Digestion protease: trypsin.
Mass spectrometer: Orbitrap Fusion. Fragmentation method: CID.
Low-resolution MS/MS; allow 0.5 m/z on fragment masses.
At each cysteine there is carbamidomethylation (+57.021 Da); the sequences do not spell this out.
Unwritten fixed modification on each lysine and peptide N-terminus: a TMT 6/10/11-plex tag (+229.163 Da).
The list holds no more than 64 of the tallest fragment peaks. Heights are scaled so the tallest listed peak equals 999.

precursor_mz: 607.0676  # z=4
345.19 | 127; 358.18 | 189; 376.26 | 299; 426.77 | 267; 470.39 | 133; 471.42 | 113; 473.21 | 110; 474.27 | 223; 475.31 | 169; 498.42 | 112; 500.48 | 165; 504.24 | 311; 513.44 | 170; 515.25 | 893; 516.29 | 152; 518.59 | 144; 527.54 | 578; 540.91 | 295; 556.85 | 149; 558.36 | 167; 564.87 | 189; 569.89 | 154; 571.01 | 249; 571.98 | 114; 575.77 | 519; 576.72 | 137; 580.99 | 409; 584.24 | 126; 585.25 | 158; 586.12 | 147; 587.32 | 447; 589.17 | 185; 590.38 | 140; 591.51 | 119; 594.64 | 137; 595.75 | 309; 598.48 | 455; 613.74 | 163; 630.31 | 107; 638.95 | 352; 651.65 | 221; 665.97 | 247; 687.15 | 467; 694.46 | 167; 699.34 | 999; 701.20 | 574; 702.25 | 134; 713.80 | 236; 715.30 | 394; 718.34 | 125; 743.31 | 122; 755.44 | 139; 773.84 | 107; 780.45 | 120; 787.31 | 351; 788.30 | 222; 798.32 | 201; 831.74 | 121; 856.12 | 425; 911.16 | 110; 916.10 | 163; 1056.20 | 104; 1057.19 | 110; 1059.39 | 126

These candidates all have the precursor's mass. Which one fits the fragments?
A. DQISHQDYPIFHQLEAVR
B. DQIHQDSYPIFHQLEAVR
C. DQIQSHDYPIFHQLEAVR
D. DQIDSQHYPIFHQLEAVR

Candidate D, DQIDSQHYPIFHQLEAVR. Match counts for b and y ions: 21 for A, 21 for B, 20 for C and 26 for D.

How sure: 98%
Annotated peaks:
345.19  y3 or b1
426.77  y7²⁺
473.21  b2
474.27  y4
504.24  y12³⁺
556.85  y9²⁺
558.36  a3
575.77  y14³⁺
587.32  y5
687.15  y11²⁺
701.20  b4
702.25  b4 isotope
713.80  b10²⁺
715.30  y6
755.44  y12²⁺
787.31  b11²⁺
856.12  b12²⁺